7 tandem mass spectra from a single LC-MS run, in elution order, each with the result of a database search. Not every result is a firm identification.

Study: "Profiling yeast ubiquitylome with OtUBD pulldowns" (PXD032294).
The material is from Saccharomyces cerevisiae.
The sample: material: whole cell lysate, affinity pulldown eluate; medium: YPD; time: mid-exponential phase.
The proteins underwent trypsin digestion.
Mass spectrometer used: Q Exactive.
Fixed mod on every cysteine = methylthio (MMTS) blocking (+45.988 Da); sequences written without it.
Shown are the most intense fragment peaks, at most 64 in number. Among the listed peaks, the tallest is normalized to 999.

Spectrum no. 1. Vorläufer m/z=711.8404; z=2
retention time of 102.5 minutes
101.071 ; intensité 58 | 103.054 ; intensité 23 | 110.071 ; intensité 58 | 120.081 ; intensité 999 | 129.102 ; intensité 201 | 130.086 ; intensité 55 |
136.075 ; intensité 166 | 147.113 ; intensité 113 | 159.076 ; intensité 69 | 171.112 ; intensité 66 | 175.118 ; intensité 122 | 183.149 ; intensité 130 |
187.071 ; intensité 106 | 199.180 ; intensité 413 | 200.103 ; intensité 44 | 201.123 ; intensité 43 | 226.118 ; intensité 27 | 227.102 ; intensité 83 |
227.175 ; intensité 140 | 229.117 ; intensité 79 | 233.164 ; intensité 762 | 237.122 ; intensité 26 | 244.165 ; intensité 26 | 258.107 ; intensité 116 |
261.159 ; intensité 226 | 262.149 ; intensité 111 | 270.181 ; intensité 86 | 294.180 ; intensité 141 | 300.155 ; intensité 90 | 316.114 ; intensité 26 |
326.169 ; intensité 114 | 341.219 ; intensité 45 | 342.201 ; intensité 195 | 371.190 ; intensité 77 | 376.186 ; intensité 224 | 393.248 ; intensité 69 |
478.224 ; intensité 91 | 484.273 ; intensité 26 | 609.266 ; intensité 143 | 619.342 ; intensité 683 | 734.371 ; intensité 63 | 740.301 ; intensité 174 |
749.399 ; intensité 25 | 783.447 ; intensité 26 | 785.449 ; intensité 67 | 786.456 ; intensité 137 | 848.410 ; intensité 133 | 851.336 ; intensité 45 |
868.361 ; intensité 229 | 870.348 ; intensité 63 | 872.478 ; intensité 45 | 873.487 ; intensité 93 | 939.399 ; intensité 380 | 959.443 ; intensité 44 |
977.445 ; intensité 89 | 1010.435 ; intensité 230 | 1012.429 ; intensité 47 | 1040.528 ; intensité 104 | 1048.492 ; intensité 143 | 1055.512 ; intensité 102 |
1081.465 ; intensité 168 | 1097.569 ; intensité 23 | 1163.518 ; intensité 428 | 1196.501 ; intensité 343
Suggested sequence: LLDAAAQMMSESR (prob. 0.99)
Monoisotopic mass: 1421.6643 Da; Bonds covered: 10 of 12; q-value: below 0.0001; Protein's organism: Saccharomyces cerevisiae; Measured neutral mass: 1421.666 Da
Identified fragments: 101.071 immonium Q, 175.118 y1, 199.180 a2, 227.175 b2, 258.107 int(DAA), 262.149 y2, 300.155 int(LDA), 342.201 b3, 371.190 int(LDAA), 478.224 y4, 484.273 b5, 609.266 y5, 740.301 y6, 851.336 y7-NH3, 868.361 y7, 939.399 y8, 1010.435 y9, 1081.465 y10, 1196.501 y11

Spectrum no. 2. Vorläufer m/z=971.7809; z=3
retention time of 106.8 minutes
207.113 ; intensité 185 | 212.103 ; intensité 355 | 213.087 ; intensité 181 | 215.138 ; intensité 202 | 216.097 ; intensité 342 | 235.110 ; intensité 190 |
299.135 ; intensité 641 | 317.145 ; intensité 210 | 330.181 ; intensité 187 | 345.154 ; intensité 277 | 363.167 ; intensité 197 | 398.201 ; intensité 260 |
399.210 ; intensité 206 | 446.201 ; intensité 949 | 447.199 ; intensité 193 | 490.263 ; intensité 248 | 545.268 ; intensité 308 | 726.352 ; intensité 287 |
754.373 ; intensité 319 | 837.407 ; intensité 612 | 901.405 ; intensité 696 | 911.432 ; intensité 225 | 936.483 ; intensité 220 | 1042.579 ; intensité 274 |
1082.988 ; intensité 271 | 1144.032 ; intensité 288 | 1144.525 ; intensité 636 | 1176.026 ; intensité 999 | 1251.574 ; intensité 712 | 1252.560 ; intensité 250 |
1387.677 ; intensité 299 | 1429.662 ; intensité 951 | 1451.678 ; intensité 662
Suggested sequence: FSQTVADNNDLQESINHVM[Oxidation]YTEVSR (prob. 0.90)
Monoisotopic mass: 2912.3247 Da; Bonds covered: 10 of 24; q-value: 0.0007; Protein's organism: Saccharomyces cerevisiae; Measured neutral mass: 2912.321 Da
Identified fragments: 207.113 a2, 216.097 int(SQ), 235.110 b2, 299.135 int(SQT-H2O), 317.145 int(SQT), 345.154 b3-H2O, 363.167 b3, 446.201 b4-H2O, 490.263 y4, 545.268 b5-H2O, 726.352 y12++, 754.373 y6, 837.407 y7-CH4SO, 901.405 y7, 911.432 y15++, 1082.988 y18++, 1144.032 y20-CH4SO++, 1144.525 y20-CH4SO++ isotope, 1176.026 y20++, 1251.574 y10, 1451.678 y12

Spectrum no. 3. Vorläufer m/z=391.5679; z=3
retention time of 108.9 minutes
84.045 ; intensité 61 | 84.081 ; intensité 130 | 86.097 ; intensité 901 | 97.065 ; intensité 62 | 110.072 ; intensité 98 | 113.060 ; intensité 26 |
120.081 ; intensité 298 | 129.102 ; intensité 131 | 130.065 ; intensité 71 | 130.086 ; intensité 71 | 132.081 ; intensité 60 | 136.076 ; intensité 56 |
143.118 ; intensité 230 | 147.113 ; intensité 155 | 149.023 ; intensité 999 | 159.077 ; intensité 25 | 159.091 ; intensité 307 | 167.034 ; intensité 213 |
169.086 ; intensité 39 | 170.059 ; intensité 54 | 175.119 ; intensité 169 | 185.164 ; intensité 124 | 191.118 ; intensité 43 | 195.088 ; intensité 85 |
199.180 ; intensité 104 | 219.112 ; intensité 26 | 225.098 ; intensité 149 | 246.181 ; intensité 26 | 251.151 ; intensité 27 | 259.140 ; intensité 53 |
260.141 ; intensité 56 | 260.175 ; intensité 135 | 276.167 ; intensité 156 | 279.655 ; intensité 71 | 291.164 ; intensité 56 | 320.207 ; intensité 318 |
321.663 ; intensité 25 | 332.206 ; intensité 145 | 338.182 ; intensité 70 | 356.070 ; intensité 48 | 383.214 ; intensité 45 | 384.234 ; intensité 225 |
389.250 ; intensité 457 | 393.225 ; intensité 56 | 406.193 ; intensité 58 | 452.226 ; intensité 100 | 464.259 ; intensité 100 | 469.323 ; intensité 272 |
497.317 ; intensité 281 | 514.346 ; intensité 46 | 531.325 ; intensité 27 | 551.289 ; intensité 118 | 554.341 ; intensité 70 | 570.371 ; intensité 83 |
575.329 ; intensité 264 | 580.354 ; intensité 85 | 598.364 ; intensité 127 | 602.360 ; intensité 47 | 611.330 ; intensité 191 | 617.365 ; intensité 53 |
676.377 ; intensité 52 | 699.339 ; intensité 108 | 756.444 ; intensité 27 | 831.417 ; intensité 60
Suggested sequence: RLGGLTWLTR (prob. 0.99)
Monoisotopic mass: 1171.6826 Da; Bonds covered: 6 of 9; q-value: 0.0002; Protein's organism: Saccharomyces cerevisiae; Measured neutral mass: 1171.682 Da
Identified fragments: 86.097 immonium L/I, 159.091 immonium W, 175.119 y1, 259.140 y2-NH3, 276.167 y2, 279.655 y4-NH3++, 384.234 b4, 389.250 y3, 469.323 a5, 497.317 b5, 570.371 a6, 575.329 y4, 580.354 b6-H2O, 598.364 b6, 676.377 y5

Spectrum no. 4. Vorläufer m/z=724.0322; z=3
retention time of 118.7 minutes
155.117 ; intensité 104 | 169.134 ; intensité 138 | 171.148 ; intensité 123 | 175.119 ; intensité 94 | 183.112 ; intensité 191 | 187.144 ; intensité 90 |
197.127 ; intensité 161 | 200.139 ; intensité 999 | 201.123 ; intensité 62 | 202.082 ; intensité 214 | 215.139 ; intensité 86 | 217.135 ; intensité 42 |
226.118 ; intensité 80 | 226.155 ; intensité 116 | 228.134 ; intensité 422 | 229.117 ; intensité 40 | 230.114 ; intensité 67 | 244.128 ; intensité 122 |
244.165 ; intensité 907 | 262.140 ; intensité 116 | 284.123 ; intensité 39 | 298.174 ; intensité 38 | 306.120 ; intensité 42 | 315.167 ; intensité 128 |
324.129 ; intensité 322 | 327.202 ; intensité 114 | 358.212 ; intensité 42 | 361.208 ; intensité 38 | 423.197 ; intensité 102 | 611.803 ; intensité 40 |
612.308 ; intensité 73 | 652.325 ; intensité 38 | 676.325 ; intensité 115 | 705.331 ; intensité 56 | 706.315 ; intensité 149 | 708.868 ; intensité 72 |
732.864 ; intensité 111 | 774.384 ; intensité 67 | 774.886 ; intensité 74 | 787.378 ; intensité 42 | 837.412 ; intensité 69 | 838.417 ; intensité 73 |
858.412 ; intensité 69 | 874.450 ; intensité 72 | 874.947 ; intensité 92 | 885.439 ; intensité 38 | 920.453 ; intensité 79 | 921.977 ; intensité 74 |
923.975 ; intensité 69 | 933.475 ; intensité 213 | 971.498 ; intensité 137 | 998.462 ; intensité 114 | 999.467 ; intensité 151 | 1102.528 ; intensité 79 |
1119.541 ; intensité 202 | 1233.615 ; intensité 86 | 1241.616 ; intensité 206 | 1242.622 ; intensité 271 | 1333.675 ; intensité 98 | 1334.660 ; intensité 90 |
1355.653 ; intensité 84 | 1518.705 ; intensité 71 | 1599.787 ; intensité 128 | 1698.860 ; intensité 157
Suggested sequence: DAHVDSVLTLGEPFRGDVDK (prob. 0.90)
Monoisotopic mass: 2169.0702 Da; Bonds covered: 8 of 19; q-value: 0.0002; Protein's organism: Saccharomyces cerevisiae; Measured neutral mass: 2169.075 Da
Identified fragments: 244.128 y2-H2O, 262.140 y2, 284.123 int(GEP), 306.120 b3-H2O, 324.129 b3, 361.208 y3, 423.197 b4, 706.315 b7-H2O, 837.412 b8, 838.417 b8 isotope, 874.450 y16++, 874.947 y16++ isotope, 920.453 b9-H2O, 923.975 y17++, 933.475 y8, 1102.528 y10-NH3, 1119.541 y10, 1333.675 y12, 1334.660 b13

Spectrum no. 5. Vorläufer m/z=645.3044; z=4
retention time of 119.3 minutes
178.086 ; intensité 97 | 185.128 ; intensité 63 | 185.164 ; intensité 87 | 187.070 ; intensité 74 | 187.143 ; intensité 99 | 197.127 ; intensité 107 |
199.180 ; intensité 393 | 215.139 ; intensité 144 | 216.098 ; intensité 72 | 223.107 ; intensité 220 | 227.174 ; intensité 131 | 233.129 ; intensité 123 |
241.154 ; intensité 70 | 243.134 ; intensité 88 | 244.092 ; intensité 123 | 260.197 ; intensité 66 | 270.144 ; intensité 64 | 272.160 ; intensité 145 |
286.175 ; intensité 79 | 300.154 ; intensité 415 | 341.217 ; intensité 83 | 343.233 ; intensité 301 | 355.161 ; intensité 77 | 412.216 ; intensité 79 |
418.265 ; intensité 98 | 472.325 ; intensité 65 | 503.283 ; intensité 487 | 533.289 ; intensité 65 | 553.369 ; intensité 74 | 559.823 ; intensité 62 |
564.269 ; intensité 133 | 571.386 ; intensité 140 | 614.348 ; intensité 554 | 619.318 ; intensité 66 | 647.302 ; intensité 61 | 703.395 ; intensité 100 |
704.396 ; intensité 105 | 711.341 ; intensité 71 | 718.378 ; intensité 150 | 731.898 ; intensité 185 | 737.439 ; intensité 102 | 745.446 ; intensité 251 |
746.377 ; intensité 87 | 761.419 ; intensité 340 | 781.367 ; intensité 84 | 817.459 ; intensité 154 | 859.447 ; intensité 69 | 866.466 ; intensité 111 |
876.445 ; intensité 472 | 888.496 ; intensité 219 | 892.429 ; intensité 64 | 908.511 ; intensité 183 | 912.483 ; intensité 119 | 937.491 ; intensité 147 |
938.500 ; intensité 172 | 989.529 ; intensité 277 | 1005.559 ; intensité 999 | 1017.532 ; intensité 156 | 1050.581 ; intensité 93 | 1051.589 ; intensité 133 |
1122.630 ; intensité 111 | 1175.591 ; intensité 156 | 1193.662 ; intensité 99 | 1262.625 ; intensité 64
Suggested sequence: GDNIVVLAACYNNDGTPNKFNHR (prob. 0.60); alternatively none of these (prob. 0.40)
Measured neutral mass: 2577.188 Da
Identified fragments: 912.483 y7
Likely co-fragmented peptide: VHPGDIVVSGFNFGTGSSR [z=3] - 564.269 y6, 619.318 b6, 711.341 y7, 817.459 b8

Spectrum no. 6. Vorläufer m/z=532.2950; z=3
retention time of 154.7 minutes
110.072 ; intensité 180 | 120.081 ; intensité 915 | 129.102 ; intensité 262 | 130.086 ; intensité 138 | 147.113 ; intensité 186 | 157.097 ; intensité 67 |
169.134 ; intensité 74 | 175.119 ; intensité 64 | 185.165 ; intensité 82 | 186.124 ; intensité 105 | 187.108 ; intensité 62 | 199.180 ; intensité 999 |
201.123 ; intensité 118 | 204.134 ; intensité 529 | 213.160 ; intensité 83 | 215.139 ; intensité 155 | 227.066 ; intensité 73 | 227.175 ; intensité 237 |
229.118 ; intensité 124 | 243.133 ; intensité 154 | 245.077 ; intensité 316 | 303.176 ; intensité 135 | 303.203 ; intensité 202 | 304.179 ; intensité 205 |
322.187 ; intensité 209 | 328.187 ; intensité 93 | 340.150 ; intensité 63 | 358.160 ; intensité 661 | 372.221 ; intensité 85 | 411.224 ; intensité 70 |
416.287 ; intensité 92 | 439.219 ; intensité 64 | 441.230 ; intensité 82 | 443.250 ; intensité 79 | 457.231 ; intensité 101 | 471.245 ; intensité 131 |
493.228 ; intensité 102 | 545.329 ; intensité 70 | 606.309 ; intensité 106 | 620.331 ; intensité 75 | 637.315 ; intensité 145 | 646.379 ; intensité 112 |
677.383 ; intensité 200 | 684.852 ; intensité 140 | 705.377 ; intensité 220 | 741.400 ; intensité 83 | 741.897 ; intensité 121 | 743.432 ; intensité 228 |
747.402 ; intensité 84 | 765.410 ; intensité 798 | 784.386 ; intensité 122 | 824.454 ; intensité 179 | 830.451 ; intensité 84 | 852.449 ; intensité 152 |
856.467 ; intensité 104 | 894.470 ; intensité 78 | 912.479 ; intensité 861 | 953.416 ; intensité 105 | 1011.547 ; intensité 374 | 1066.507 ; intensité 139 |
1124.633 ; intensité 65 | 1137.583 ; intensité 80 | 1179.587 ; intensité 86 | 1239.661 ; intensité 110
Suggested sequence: LLEKDLEFFELAK (prob. 0.90)
Monoisotopic mass: 1593.8654 Da; Bonds covered: 5 of 12; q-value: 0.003; Protein's organism: Saccharomyces cerevisiae; Measured neutral mass: 1593.863 Da
Identified fragments: 120.081 immonium F, 129.102 y1-H2O, 130.086 y1-NH3, 147.113 y1, 199.180 a2, 201.123 y2-NH3, 227.175 b2, 304.179 y5++, 340.150 int(DLE-H2O), 358.160 int(DLE), 443.250 y4-NH3, 620.331 y10++, 684.852 y11++, 741.400 y12++, 741.897 y12++ isotope, 824.454 b7-NH3, 1239.661 y10

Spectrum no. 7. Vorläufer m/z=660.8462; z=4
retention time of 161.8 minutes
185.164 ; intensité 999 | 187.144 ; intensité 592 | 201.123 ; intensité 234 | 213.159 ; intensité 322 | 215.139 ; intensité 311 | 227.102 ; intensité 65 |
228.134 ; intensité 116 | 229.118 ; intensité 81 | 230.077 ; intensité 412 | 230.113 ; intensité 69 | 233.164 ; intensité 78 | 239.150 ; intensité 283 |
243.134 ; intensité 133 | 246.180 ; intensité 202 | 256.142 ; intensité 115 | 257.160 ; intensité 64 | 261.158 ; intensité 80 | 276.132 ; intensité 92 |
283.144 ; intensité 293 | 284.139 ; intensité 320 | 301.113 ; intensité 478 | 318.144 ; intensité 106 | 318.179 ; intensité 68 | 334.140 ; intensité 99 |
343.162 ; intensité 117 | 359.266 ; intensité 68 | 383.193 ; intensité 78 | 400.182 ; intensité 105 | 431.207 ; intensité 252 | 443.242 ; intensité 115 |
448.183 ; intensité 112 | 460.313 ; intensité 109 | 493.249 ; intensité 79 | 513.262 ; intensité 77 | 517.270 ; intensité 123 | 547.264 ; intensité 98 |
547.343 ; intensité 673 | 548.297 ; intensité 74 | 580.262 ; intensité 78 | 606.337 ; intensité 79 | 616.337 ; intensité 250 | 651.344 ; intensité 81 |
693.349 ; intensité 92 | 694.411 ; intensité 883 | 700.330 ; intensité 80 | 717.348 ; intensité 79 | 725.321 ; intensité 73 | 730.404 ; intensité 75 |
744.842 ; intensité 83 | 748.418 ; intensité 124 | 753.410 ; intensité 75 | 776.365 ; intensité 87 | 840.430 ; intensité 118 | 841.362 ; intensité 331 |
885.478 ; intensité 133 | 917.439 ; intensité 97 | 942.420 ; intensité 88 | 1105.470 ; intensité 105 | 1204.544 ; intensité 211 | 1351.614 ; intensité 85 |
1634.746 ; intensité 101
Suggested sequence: AKPWFVYTPMHGVGFDIFSTIVK (prob. 0.90)
Monoisotopic mass: 2639.3610 Da; Bonds covered: 6 of 22; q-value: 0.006; Protein's organism: Saccharomyces cerevisiae; Measured neutral mass: 2639.356 Da
Identified fragments: 246.180 y2, 359.266 y3, 460.313 y4, 547.343 y5, 694.411 y6, 917.439 b16++